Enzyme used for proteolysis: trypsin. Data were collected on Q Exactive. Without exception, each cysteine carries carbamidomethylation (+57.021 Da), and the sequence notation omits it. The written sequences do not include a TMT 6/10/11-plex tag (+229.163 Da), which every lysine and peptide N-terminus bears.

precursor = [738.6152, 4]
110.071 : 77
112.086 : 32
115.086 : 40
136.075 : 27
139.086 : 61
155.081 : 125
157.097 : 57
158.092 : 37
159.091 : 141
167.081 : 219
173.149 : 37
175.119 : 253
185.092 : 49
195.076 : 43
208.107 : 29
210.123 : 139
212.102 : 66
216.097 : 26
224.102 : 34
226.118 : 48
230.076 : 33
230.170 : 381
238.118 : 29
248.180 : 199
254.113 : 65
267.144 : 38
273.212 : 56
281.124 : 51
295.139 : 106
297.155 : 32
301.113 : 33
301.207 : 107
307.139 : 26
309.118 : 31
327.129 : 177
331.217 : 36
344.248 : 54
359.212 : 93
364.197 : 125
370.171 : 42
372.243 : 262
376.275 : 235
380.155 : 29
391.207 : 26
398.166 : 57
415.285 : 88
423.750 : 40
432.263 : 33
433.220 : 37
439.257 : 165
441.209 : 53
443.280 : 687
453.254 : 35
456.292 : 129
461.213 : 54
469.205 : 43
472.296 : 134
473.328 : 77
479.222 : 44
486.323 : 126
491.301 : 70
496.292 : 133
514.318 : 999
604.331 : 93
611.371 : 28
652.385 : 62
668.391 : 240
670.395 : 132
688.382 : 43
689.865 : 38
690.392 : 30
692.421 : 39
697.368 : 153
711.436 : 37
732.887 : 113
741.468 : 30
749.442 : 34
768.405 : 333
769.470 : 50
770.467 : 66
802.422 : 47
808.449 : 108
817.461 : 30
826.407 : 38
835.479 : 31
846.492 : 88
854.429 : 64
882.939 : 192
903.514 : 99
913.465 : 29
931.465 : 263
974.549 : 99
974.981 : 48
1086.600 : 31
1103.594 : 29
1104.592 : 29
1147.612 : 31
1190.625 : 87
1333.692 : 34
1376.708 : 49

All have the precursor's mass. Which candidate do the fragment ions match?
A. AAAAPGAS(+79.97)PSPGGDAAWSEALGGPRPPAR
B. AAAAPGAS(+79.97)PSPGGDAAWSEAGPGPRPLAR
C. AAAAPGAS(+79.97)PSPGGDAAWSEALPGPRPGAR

B, sequence AAAAPGAS(+79.97)PSPGGDAAWSEAGPGPRPLAR.

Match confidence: 0.98
Identified fragments:
m/z 514.318: b4
m/z 443.280: b3
m/z 230.170: cleaved tag
m/z 768.405: y15++
m/z 931.465: y19++
m/z 372.243: b2
m/z 175.119: y1
m/z 668.391: b6
m/z 167.081: int(PS-H2O)
m/z 882.939: y18++
m/z 327.129: int(PGGD)
m/z 697.368: y13++
m/z 159.091: imm W
m/z 496.292: y10++
m/z 456.292: y4
m/z 486.323: a4
m/z 155.081: int(PG)
m/z 732.887: y14++
m/z 808.449: b8-H3PO4
m/z 301.207: b1
m/z 903.514: y9-NH3
m/z 974.549: y10-NH3
m/z 604.331: y12++
m/z 415.285: a3
m/z 846.492: y8-NH3
m/z 1190.625: y12-NH3
m/z 212.102: int(PGG)
m/z 854.429: y17++
m/z 157.097: int(PS-CO)
m/z 398.166: int(PGGDA)
m/z 273.212: a1
m/z 344.248: a2
m/z 185.092: int(PS)
m/z 1376.708: y13-NH3
m/z 974.981: y20++
m/z 226.118: int(APG)
m/z 469.205: int(PGGDAA)
m/z 423.750: y8-NH3++
m/z 692.421: y6-NH3
m/z 158.092: y1-NH3
m/z 749.442: y7-NH3
m/z 432.263: y8++
m/z 301.113: int(GGDA)
m/z 230.076: int(GGD)
m/z 112.086: imm R-NH3
m/z 297.155: int(AAPG)
m/z 1104.592: y11-NH3 isotope
m/z 1103.594: y11-NH3
m/z 611.371: b5